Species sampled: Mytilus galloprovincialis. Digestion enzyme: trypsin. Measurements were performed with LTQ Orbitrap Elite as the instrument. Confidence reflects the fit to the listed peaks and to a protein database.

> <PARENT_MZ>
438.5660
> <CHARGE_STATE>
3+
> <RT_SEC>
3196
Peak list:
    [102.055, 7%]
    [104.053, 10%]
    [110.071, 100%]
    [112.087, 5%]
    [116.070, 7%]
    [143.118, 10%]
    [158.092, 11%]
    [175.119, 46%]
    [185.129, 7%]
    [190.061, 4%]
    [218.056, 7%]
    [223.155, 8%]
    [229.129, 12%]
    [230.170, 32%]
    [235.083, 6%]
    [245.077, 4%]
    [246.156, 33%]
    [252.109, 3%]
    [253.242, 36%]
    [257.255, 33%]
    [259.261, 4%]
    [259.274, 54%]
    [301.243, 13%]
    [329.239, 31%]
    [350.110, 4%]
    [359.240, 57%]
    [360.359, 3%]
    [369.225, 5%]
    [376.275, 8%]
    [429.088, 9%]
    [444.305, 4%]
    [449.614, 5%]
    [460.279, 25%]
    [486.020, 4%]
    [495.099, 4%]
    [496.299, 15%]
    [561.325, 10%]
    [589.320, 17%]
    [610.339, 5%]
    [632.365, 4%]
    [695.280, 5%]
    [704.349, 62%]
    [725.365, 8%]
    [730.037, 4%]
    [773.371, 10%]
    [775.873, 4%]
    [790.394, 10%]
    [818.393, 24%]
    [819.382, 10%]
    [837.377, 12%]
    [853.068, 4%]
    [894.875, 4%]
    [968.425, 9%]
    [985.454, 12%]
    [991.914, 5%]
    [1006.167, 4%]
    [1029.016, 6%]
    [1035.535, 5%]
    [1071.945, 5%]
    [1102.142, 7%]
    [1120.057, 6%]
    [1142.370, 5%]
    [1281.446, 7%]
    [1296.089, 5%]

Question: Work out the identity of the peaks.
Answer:
175.119,y1 +R
246.156,y2 +A
359.240,y3 +L
496.299,y4 +H
610.339,y5 +N
725.365,y6 +D
985.454,y8 +ME
329.239,b1 +[TMT6plex]-V
460.279,b2 +M
589.320,b3 +E
704.349,b4 +D
818.393,b5 +N
158.092,y1-NH3
229.129,y2-NH3
837.377,y7-NH3
968.425,y8-NH3
301.243,a1
561.325,a3
790.394,a5
185.129,internal LA
245.077,internal ED
252.109,internal NH
102.055,E immonium
104.053,M immonium
110.071,H immonium
112.087,R-NH3 immonium
230.170,cleaved tag

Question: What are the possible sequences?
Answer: [TMT6plex]-VMEDNHLAR (0.99)

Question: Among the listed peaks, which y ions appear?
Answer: y1, y2, y3, y4, y5, y6 and y8.

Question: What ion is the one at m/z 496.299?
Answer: The ion y4 accounts for m/z 496.299: the last 4 residues (HLAR), charge 1+.

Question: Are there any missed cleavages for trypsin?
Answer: Zero missed sites.